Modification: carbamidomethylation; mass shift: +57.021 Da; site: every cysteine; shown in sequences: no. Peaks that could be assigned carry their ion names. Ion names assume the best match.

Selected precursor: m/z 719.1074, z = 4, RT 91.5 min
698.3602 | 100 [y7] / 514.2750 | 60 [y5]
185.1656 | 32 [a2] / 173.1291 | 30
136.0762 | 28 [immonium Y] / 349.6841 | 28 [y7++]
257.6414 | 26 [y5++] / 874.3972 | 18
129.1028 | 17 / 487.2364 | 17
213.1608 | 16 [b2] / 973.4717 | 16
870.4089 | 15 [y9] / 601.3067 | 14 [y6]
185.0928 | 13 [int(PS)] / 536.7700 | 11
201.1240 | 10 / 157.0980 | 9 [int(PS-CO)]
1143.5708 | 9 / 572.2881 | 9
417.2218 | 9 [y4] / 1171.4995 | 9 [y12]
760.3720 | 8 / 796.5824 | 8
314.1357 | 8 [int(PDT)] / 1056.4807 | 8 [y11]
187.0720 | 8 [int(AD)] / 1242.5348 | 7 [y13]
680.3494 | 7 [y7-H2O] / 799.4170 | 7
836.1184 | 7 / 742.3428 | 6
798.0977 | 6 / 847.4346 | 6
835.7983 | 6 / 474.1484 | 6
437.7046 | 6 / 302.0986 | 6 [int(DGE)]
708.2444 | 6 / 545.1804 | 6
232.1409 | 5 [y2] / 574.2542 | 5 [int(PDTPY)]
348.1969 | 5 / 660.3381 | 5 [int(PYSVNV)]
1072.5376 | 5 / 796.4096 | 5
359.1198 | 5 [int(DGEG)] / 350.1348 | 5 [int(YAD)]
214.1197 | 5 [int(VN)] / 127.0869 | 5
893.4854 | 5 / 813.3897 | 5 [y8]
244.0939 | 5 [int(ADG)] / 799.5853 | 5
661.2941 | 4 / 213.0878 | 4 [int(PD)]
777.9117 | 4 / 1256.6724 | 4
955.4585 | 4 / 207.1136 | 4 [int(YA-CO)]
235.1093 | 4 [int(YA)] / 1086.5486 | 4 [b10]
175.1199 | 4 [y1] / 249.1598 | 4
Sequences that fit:
  LVPDTPYSVNVVALYADGEGDPSPGQGR [fairly confident]
Monoisotopic mass: 2872.3879 Da; Bonds covered: 13 of 27; Precursor neutral mass: 2872.400 Da

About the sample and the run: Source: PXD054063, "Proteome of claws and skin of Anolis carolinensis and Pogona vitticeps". Species in the dataset: Anolis carolinensis and Pogona vitticeps. Experimental condition: material: back skin. The digestion used trypsin. Mass spectrometer Orbitrap Exploris 480, fragmentation HCD.